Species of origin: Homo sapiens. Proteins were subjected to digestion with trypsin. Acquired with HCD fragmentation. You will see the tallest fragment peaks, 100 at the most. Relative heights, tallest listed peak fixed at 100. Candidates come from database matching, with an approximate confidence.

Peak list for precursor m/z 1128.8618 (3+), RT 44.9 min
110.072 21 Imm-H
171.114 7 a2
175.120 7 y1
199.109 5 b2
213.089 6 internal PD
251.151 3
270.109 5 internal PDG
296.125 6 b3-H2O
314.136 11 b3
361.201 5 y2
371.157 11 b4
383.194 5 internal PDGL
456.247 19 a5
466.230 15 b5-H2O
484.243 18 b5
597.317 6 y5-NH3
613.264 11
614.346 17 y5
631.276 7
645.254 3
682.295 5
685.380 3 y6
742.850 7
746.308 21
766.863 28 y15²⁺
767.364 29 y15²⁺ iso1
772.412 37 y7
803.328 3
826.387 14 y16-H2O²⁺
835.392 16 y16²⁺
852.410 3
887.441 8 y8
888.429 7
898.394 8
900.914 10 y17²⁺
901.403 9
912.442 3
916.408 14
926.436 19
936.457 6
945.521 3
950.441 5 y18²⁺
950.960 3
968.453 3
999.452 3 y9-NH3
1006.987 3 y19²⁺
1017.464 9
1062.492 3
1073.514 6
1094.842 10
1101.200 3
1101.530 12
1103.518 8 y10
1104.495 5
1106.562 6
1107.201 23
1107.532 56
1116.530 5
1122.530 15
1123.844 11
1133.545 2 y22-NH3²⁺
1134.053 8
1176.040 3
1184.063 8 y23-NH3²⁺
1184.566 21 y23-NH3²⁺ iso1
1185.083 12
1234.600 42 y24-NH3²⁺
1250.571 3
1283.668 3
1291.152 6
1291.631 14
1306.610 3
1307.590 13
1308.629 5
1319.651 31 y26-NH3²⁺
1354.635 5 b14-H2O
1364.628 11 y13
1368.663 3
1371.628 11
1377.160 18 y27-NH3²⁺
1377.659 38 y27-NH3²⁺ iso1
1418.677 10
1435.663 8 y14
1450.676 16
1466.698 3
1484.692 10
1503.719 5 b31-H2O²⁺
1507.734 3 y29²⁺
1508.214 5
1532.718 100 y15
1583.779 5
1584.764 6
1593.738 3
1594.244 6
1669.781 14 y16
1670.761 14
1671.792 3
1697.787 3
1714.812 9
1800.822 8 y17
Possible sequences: {"TPDGLMDGLTTNGVLVMHPAGGFSEDSAPGVWR": "90%"}
Cleavages seen: 18 of 32
Taxon: Homo sapiens
Order taken from the database: T1-P2, M6-V14, G21-F23, S24-E25, P29-V31